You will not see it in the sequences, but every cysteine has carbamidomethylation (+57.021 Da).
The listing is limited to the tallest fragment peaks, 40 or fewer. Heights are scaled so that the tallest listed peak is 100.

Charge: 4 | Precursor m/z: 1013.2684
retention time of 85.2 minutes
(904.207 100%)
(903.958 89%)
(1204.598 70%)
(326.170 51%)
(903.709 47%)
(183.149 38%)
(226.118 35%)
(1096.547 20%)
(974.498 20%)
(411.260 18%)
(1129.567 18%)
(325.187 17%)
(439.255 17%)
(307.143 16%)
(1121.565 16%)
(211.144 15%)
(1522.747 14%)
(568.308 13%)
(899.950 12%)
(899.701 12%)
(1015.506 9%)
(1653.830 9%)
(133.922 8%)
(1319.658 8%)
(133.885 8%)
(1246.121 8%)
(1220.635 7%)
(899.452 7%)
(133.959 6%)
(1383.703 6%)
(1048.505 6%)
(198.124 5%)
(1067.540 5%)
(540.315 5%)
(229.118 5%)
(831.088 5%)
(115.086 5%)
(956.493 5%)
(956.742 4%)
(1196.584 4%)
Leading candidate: LDPIPQVSGVPAVIRPEADSTLCHNYVFPIQTLDCK [very likely, 90%]
Modified residues: only the fixed ones
Calculated mass: 4049.0391 Da
Source protein: Leucine-rich repeat-containing protein 17 (Lrrc17, F7ESW9)
Protein positions: 225-260
Neutral mass: 4049.044 Da
What each peak is: 1204.598 y32 3+, 326.170 b3, 1096.547 y29 3+, 974.498 y8, 411.260 a4, 1129.567 y30 3+, 325.187 int. PQV, 439.255 b4, 307.143 y2, 1121.565 y9, 1522.747 y26 2+, 568.308 int. PQVSGV, 1015.506 y26 3+, 1220.635 y10, 1383.703 y11, 1048.505 y17 2+, 1067.540 y28 3+, 229.118 b2, 956.493 y8-H2O

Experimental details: Material from Rattus norvegicus was analysed. The proteins were cleaved with trypsin. Measured on Orbitrap Fusion (HCD).